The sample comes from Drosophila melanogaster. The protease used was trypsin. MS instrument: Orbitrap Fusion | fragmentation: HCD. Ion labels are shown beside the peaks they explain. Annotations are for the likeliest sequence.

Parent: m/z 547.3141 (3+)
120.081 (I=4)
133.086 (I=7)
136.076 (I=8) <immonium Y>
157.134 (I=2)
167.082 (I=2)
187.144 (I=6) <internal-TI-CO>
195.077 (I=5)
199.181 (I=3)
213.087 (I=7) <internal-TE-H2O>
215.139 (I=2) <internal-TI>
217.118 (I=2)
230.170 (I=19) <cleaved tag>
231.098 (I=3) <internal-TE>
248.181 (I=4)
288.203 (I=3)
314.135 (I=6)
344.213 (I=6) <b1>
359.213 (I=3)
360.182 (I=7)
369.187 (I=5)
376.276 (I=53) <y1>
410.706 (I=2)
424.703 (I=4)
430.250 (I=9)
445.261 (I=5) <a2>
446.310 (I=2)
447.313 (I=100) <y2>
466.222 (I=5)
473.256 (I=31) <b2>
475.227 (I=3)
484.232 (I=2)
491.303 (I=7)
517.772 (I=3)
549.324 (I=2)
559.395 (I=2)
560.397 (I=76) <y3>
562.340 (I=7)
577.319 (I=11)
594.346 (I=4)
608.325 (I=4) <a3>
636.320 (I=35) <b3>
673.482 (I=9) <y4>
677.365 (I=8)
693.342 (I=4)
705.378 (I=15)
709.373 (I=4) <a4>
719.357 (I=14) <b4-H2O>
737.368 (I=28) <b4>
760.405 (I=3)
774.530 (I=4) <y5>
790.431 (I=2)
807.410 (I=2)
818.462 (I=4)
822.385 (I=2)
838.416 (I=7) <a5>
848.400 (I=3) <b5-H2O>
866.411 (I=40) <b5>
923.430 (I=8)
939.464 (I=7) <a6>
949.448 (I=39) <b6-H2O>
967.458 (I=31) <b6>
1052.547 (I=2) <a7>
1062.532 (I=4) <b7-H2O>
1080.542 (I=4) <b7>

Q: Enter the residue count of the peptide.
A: It has 10 residues.

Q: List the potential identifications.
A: [+229.1629]-NEYTETIIAK[+229.1629] (almost certain)
Probably mixed in: [+229.1629]-EAFQLM[+15.9949]DADK[+229.1629], charge 3, m/z 547.96; its peaks: b2 430.250, y2 491.303, y3 562.340, b3 577.319, y4 677.365, b4 705.378, b5 818.462